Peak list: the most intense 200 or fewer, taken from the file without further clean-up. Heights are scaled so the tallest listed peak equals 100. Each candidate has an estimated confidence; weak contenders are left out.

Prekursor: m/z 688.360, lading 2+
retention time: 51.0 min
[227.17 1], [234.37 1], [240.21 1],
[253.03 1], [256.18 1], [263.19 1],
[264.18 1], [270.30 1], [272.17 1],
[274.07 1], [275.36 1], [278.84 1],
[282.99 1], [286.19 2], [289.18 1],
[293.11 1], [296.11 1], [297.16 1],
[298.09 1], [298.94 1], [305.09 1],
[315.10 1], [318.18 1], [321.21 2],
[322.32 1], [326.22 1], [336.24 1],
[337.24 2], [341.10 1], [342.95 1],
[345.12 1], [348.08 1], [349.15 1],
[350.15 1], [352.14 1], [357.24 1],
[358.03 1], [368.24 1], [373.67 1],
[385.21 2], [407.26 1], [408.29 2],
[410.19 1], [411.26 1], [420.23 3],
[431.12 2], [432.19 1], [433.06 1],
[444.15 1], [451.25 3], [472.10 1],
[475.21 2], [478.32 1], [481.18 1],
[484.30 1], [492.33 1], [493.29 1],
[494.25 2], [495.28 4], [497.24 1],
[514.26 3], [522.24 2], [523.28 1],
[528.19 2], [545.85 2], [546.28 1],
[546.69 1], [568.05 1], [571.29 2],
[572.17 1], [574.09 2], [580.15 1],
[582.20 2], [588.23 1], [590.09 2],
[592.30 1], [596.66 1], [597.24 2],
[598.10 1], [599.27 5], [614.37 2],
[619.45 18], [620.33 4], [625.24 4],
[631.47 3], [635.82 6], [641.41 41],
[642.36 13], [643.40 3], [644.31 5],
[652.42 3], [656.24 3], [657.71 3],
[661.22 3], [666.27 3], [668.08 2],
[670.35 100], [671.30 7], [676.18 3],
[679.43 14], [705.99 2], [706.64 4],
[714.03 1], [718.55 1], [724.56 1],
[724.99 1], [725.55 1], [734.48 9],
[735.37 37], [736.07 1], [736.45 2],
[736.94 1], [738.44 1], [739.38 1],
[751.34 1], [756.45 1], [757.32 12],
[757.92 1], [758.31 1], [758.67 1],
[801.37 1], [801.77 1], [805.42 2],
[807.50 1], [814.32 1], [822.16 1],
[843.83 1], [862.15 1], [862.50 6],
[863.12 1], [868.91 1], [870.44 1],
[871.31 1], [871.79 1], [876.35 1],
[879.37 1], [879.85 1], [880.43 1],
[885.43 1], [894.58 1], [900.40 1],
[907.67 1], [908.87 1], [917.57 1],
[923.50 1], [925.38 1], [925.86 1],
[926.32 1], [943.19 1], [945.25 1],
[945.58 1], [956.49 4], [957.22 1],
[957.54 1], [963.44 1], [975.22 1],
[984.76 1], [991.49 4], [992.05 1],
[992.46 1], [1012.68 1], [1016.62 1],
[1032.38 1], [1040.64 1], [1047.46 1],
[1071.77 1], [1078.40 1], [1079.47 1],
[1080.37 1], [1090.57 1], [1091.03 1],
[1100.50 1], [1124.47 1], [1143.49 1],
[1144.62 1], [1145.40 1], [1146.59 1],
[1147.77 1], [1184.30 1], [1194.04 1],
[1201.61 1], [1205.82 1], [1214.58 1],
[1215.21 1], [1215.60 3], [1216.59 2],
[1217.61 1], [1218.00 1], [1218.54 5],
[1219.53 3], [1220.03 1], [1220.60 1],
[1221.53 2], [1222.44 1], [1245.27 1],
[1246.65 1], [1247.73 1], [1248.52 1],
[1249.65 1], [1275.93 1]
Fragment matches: 321.21 y6++ | 420.23 b1 | 620.33 b3 | 641.41 y6 | 642.36 y6 13C | 679.43 prec-H2O++ | 735.37 b4 | 956.49 y9
Best hit: [+304.2071]-DAEDPLAQGR (highly likely)
Modified residues: a TMTpro tag on the N-terminus; Formula: C51[13C]7H95N15[15N]2O21; Monoisotopic mass: 1374.7064 Da; Matched intensity: 26%; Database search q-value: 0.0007; From protein: Thioredoxin domain-containing protein (KY5_3878c, A0A291QBL1); Location: 70-79; Protein's organism: Streptomyces formicae

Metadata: Organism: Streptomyces formicae. Sample conditions: material: whole-cell biomass; medium: SFM agar; time: 5 days growth. The peptides come from proteins digested with trypsin. Instrument: Orbitrap Eclipse (fragmentation by CID). Fragments were measured at unit resolution, so match them within 0.5 m/z.